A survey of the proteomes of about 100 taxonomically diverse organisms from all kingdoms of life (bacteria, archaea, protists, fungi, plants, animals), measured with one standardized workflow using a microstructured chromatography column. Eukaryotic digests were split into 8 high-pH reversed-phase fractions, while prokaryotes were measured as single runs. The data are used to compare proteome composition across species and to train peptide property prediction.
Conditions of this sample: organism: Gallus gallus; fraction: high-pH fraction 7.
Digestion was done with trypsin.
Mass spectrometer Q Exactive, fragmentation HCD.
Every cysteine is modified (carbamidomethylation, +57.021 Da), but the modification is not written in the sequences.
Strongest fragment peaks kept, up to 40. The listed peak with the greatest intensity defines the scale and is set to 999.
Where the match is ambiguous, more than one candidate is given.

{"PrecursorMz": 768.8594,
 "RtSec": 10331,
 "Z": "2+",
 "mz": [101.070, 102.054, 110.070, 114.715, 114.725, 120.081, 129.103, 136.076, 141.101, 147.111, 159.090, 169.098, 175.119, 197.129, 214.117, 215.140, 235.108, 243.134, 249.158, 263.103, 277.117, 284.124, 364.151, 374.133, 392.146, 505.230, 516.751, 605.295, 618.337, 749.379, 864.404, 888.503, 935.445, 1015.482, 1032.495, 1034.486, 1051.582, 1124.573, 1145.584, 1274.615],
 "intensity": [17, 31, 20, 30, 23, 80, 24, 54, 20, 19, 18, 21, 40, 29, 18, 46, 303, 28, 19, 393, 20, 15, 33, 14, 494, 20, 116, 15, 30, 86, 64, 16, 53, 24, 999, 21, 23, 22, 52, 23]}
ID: DFEIPADMTGVWR - 0.99
Modified residues: none
Theoretical neutral mass: 1535.7079 Da
Error: -2.4 ppm
Explained intensity: 89%
Backbone bonds with an ion: 8 of 12
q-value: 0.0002
Residues the ladder does not order: D1-F2, T9-W12
Fragment annotation: immonium E (102.054); immonium F (120.081); int(PA-CO) (141.101); immonium W (159.090); int(PA) (169.098); y1 (175.119); int(EI-CO) (215.140); a2 (235.108); int(EI) (243.134); b2 (263.103); int(FE) (277.117); int(PAD) (284.124); a3 (364.151); b3-H2O (374.133); b3 (392.146); b4 (505.230); y9++ (516.751); y5 (618.337); y6 (749.379); y7 (864.404); y8 (935.445); y9 (1032.495); y10 (1145.584); y11 (1274.615)